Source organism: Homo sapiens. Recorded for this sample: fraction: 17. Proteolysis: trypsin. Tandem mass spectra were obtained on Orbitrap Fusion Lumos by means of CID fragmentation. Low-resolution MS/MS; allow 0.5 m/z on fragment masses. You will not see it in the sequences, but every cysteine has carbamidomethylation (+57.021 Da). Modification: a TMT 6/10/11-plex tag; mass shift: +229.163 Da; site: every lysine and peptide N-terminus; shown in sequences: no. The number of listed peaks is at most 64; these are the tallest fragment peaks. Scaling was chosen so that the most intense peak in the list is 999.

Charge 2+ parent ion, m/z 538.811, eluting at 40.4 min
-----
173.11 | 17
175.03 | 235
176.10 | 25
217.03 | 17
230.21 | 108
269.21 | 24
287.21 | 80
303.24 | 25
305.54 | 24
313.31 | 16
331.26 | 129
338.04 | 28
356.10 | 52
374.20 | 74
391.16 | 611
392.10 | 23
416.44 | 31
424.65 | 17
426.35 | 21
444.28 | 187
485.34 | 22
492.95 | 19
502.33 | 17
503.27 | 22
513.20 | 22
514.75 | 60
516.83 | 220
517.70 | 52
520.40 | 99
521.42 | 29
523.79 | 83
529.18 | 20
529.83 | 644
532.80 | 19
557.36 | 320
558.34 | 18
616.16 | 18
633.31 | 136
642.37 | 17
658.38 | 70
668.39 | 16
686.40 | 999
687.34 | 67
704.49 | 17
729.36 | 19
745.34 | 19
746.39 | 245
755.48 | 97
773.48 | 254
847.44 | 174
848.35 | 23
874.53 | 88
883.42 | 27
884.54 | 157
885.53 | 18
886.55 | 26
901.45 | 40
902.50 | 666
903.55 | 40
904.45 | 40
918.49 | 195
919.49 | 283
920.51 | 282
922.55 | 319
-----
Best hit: TLLESER 0.50 or TILESER 0.50
Observed mass: 1075.607 Da
Fragment ions (top candidate):
175.03  y1
287.21  y2-NH3
303.24  a1
331.26  b1
391.16  y3
392.10  y3 isotope
416.44  a2
426.35  b2-H2O
444.28  b2
503.27  y4-NH3
520.40  y4
521.42  y4 isotope
529.83  p-H2O 2+
557.36  b3
558.34  b3 isotope
633.31  y5
658.38  a4
668.39  b4-H2O
686.40  b4
687.34  b4 isotope
746.39  y6
755.48  b5-H2O
773.48  b5
874.53  a6
884.54  b6-H2O
885.53  b6-H2O isotope
902.50  b6
903.55  b6 isotope